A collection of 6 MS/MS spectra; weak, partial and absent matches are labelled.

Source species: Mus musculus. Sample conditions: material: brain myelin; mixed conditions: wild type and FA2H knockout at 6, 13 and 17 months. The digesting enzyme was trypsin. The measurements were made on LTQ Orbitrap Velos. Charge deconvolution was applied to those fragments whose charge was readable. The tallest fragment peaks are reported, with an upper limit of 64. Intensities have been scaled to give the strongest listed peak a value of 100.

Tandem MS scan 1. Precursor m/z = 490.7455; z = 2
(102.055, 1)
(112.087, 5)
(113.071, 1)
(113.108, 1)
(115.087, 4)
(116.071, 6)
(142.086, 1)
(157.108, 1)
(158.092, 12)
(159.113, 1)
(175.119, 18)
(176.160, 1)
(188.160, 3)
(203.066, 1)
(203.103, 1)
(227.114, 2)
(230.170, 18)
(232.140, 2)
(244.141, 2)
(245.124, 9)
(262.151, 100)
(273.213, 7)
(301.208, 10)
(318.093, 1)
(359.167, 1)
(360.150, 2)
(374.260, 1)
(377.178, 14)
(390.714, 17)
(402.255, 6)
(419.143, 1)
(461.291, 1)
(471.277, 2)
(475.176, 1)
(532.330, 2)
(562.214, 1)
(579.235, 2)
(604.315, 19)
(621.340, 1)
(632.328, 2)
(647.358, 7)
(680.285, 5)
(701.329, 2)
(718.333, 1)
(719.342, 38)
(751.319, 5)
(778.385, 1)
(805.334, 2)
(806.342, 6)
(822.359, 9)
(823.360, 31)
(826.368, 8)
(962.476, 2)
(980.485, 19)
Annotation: 175.119 -> y1 +R; 262.151 -> y2 +S; 377.178 -> y3 +D; 579.235 -> y5 +SD; 680.285 -> y6 +T; 301.208 -> b1 +(+229.16)-A; 402.255 -> b2 +T; 604.315 -> b4 +SD; 719.342 -> b5 +D; 157.108 -> y1-H2O; 158.092 -> y1-NH3; 244.141 -> y2-H2O; 245.124 -> y2-NH3; 359.167 -> y3-H2O; 360.150 -> y3-NH3; 475.176 -> y4-NH3; 562.214 -> y5-NH3; 471.277 -> b3-H2O; 701.329 -> b5-H2O; 273.213 -> a1; 374.260 -> a2; 461.291 -> a3; 980.485 -> p; 203.066 -> int(SD); 318.093 -> int(SDD); 419.143 -> int(TSDD); 112.087 -> imm(R-NH3); 230.170 -> tag ion
Leading candidate: (+229.16)-ATSDDSR (0.65)

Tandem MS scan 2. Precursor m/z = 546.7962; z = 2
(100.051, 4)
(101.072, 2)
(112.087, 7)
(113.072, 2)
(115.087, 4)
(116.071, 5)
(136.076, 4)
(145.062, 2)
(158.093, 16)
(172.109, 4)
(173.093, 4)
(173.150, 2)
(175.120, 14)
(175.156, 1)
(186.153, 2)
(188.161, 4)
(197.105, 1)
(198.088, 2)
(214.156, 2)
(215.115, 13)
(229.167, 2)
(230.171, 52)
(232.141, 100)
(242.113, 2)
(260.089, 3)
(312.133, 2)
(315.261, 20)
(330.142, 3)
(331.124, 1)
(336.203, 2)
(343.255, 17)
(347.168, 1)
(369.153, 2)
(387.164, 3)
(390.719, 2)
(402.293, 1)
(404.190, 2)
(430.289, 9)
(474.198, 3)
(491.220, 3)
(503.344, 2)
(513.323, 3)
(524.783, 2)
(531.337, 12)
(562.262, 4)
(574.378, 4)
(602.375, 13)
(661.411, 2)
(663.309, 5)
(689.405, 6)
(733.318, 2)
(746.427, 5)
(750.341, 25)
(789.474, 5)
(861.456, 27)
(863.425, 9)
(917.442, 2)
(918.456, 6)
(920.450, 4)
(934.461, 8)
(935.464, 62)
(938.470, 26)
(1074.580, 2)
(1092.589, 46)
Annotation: 175.120 -> y1 +R; 232.141 -> y2 +G; 347.168 -> y3 +D; 404.190 -> y4 +G; 491.220 -> y5 +S; 562.262 -> y6 +A; 663.309 -> y7 +T; 750.341 -> y8 +S; 343.255 -> b1 +(+229.16)-I; 430.289 -> b2 +S; 531.337 -> b3 +T; 602.375 -> b4 +A; 689.405 -> b5 +S; 746.427 -> b6 +G; 861.456 -> b7 +D; 158.093 -> y1-NH3; 215.115 -> y2-NH3; 330.142 -> y3-NH3; 387.164 -> y4-NH3; 474.198 -> y5-NH3; 733.318 -> y8-NH3; 513.323 -> b3-H2O; 315.261 -> a1; 402.293 -> a2; 503.344 -> a3; 574.378 -> a4; 661.411 -> a5; 1092.589 -> p; 145.062 -> int(SG); 173.093 -> int(TA); 260.089 -> int(SGD); 331.124 -> int(ASGD); 112.087 -> imm(R-NH3); 230.171 -> tag ion
Leading candidate: (+229.16)-ISTASGDGR (0.99)

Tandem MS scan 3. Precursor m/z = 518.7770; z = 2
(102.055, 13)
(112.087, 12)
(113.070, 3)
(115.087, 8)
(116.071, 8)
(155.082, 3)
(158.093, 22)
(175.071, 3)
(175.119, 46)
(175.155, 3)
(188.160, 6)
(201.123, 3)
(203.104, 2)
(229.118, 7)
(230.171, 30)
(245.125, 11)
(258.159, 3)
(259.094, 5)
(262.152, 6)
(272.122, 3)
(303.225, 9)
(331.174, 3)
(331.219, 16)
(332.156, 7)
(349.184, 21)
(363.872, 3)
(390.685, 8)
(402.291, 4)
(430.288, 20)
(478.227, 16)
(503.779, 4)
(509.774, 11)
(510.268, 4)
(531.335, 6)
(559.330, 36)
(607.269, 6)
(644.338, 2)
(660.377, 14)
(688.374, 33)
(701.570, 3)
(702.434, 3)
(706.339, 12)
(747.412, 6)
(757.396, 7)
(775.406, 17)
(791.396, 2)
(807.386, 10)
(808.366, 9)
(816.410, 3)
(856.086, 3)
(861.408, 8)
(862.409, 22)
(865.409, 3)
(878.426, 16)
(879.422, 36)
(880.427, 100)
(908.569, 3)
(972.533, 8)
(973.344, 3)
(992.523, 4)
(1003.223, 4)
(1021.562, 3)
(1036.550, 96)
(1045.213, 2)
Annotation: 175.119 -> y1 +R; 262.152 -> y2 +S; 349.184 -> y3 +S; 478.227 -> y4 +E; 607.269 -> y5 +E; 706.339 -> y6 +V; 331.219 -> b1 +(+229.16)-T; 430.288 -> b2 +V; 559.330 -> b3 +E; 688.374 -> b4 +E; 775.406 -> b5 +S; 158.093 -> y1-NH3; 245.125 -> y2-NH3; 331.174 -> y3-H2O; 332.156 -> y3-NH3; 757.396 -> b5-H2O; 303.225 -> a1; 402.291 -> a2; 531.335 -> a3; 660.377 -> a4; 747.412 -> a5; 509.774 -> p-H2O++; 510.268 -> p-NH3++; 1036.550 -> p; 102.055 -> imm(E); 112.087 -> imm(R-NH3); 230.171 -> tag ion
Leading candidate: (+229.16)-TVEESSR (0.90)

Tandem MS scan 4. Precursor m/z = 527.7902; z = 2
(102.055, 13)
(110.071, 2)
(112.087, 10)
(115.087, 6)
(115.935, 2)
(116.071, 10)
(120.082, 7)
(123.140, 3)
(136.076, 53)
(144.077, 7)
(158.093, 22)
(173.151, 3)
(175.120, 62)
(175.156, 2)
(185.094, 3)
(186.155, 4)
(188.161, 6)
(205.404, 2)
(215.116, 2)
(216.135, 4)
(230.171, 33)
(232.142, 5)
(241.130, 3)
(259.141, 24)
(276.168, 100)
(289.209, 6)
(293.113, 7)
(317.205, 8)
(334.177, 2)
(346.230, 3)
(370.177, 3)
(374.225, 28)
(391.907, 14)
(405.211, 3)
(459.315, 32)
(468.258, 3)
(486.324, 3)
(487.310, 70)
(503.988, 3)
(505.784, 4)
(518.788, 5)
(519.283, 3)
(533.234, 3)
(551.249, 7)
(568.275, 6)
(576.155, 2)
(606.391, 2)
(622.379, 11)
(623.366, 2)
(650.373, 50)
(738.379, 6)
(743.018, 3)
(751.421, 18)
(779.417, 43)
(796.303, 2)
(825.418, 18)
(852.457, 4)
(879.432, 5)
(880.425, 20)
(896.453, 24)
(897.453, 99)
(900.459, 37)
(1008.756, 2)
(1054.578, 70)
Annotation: 175.120 -> y1 +R; 276.168 -> y2 +T; 405.211 -> y3 +E; 568.275 -> y4 +Y; 738.379 -> y6 +GI; 317.205 -> b1 +(+229.16)-S; 374.225 -> b2 +G; 487.310 -> b3 +I; 650.373 -> b4 +Y; 779.417 -> b5 +E; 158.093 -> y1-NH3; 259.141 -> y2-NH3; 551.249 -> y4-NH3; 289.209 -> a1; 346.230 -> a2; 459.315 -> a3; 622.379 -> a4; 751.421 -> a5; 518.788 -> p-H2O++; 519.283 -> p-NH3++; 1054.578 -> p; 293.113 -> int(YE); 334.177 -> int(GIY); 102.055 -> imm(E); 112.087 -> imm(R-NH3); 136.076 -> imm(Y); 230.171 -> tag ion
Leading candidate: (+229.16)-SGIYETR (0.80)

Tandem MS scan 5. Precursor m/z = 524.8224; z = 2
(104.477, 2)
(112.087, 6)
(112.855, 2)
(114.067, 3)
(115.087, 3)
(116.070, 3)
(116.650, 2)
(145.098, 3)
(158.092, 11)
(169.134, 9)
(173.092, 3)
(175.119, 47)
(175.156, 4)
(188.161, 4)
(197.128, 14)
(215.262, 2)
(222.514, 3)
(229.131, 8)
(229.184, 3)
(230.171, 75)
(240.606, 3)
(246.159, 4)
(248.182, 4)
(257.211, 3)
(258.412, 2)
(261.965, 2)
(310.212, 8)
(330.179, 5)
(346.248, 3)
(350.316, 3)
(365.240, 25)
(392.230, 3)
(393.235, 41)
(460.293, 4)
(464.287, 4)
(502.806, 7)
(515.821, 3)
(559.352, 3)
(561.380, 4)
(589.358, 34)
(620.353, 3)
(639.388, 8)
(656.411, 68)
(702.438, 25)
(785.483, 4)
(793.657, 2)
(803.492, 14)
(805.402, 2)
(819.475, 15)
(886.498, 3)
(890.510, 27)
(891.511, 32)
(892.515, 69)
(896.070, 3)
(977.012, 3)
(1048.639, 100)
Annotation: 175.119 -> y1 +R; 246.159 -> y2 +A; 460.293 -> y4 +LT; 559.352 -> y5 +V; 656.411 -> y6 +P; 393.235 -> b1 +(+229.16)-Y; 589.358 -> b3 +PV; 702.438 -> b4 +L; 803.492 -> b5 +T; 158.092 -> y1-NH3; 229.131 -> y2-NH3; 330.179 -> y3-NH3; 639.388 -> y6-NH3; 785.483 -> b5-H2O; 365.240 -> a1; 515.821 -> p-H2O++; 1048.639 -> p; 145.098 -> int(TA-CO); 169.134 -> int(PV-CO); 173.092 -> int(TA); 197.128 -> int(PV); 310.212 -> int(PVL); 112.087 -> imm(R-NH3); 230.171 -> tag ion
Leading candidate: (+229.16)-YPVLTAR (0.90)

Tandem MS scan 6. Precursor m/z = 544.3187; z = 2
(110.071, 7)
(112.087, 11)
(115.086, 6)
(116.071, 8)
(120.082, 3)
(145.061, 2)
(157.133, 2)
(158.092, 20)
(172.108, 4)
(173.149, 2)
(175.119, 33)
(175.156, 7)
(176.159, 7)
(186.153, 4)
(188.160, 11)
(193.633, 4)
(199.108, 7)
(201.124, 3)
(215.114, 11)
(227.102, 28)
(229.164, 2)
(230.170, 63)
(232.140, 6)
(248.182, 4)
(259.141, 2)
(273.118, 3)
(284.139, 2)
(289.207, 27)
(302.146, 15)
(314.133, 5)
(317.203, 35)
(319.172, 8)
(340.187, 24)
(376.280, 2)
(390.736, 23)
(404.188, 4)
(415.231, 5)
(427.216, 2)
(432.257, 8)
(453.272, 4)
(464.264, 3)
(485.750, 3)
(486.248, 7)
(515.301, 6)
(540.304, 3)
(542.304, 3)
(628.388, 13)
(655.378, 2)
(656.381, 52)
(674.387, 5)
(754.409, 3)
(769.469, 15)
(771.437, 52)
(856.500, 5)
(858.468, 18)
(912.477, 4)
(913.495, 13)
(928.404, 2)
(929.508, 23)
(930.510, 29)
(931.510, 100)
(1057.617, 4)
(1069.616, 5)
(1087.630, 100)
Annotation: 175.119 -> y1 +R; 232.140 -> y2 +G; 319.172 -> y3 +S; 432.257 -> y4 +I; 674.387 -> y6 +EI; 771.437 -> y7 +P; 317.203 -> b1 +(+229.16)-S; 656.381 -> b4 +PEI; 769.469 -> b5 +I; 856.500 -> b6 +S; 158.092 -> y1-NH3; 215.114 -> y2-NH3; 302.146 -> y3-NH3; 415.231 -> y4-NH3; 754.409 -> y7-NH3; 289.207 -> a1; 515.301 -> a3; 628.388 -> a4; 1087.630 -> p; 340.187 -> int(PEI); 453.272 -> int(PEII); 540.304 -> int(PEIIS); 112.087 -> imm(R-NH3); 230.170 -> tag ion
Leading candidate: (+229.16)-SPEIISGR (0.85)